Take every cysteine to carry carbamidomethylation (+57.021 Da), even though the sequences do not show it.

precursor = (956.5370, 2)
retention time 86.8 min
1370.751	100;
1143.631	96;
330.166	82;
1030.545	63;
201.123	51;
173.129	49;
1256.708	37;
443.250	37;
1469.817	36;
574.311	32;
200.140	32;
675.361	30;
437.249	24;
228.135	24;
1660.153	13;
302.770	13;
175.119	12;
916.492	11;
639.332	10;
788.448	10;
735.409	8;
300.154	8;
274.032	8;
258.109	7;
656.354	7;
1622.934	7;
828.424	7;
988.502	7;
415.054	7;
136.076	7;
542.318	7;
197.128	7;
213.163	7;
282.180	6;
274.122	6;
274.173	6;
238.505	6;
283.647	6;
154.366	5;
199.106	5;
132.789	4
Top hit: SLELVNIINQLTHYVR - 99%
PTMs: none | Molecular formula: C86H142N24O25 | Precursor mass error: +0.9 ppm | Bond coverage: 13 of 15 | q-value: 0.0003 | Specificity: one end was not made by the enzyme | Residues whose order the peaks leave open: S1-L2, Y14-V15
What each peak is: imm Y at 136.076, a2 at 173.129, y1 at 175.119, int NI-CO at 200.140, b2 at 201.123, int NI at 228.135, b3 at 330.166, y3 at 437.249, b4 at 443.250, b5 at 542.318, y4 at 574.311, b6-NH3 at 639.332, b6 at 656.354, y5 at 675.361, y12++ at 735.409, y6 at 788.448, y7 at 916.492, y8 at 1030.545, y9 at 1143.631, y10 at 1256.708, y11 at 1370.751, y12 at 1469.817

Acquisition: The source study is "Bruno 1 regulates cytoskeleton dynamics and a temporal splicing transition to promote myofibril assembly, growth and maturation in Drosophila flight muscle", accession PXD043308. The sample analysed here came from Drosophila melanogaster. Conditions of this sample: material: flight muscle. enzyme=trypsin. The mass spectrometer used was Q Exactive HF, with HCD as the fragmentation method.